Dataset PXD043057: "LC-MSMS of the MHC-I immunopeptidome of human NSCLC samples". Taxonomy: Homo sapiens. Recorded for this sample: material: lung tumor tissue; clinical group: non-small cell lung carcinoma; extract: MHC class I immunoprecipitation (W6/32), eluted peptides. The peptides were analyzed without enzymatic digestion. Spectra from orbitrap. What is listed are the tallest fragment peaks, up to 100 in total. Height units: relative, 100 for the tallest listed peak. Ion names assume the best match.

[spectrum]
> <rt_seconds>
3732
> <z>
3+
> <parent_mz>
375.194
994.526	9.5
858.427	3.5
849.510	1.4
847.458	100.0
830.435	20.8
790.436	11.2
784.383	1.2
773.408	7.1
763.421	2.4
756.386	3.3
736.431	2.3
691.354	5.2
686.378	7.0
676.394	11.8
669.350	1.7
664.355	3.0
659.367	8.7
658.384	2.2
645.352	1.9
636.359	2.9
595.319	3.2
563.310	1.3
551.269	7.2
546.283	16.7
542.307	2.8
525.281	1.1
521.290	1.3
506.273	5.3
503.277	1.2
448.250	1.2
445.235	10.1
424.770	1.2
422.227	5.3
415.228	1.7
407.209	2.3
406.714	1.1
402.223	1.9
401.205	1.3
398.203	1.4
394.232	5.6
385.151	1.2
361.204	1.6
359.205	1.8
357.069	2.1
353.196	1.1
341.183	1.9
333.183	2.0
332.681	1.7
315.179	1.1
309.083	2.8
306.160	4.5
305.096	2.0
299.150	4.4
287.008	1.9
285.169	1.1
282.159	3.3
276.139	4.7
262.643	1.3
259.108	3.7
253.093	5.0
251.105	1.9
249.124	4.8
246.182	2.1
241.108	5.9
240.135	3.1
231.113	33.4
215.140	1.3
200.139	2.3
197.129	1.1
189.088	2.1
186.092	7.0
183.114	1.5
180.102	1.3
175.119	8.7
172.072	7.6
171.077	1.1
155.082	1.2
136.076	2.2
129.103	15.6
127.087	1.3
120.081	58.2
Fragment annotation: 175.119 y(1) +R, 306.160 y(2) +M, 563.310 y(4) +TR, 282.159 y(4)^2+, 676.394 y(5) +L, 790.436 y(6) +N, 847.458 y(7) +G, 994.526 y(8) +F, 445.235 y(3)-NH3, 546.283 y(4)-NH3, 658.384 y(5)-H2O, 659.367 y(5)-NH3, 773.408 y(6)-NH3, 830.435 y(7)-NH3, 415.228 y(7)-H2O^2+, 259.108 b(2)-H2O, 249.124 a(2), 172.072 GN internal, 197.129 LT-H2O internal, 215.140 LT internal, 120.081 immonium F
Assignment: EFGNLTRMR 99%
Formula: C47H78N16O14S
Monoisotopic mass: 1122.5604 Da
Cleavages seen: 7 of 8
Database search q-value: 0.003
Taxon: Homo sapiens
Measured neutral mass: 1122.560 Da
Order not fixed by the main ion series: T6-R7